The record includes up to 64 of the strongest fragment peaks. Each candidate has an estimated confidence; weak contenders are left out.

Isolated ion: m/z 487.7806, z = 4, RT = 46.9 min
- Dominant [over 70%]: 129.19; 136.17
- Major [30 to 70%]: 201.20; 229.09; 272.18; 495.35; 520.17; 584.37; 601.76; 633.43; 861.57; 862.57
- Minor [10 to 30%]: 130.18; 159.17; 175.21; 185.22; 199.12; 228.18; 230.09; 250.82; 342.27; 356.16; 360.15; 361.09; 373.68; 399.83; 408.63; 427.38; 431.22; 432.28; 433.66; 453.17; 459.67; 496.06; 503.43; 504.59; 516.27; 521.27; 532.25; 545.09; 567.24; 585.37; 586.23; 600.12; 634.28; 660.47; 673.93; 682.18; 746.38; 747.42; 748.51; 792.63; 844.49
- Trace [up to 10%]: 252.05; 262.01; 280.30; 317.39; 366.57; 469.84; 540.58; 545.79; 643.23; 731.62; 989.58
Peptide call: KAGVNNYIVKPFNAATLK (very high, 99%)
Mods: none; Molecular formula: C90H146N24O24; Calculated monoisotopic mass: 1947.0942 Da; Precursor mass error: -0.5 ppm; Intensity explained: 40%; Precursor neutral mass: 1947.093 Da; Order taken from the database: K1-V4, P11-N13, T16-K18
Peak annotations:
361.09: y(3)
503.43: y(5)
861.57: y(8)
989.58: y(9)
495.35: y(9)^2
545.09: y(10)^2
356.16: b(4)
584.37: b(6)
747.42: b(7)
567.24: b(6)-NH3
229.09: a(3)
129.19: y(1)-H2O or b(3)^2
601.76: y(11)^2 or b(17)^3
136.17: imm(Y)
585.37: b(6) iso1
748.51: b(7) iso1

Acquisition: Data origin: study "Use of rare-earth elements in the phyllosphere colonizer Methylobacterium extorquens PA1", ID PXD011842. The sample was sourced from Methylorubrum extorquens PA1. Protease: trypsin. Fragment spectra were generated by HCD and measured on Orbitrap Fusion. Expect fragment mass errors of up to 0.5 m/z.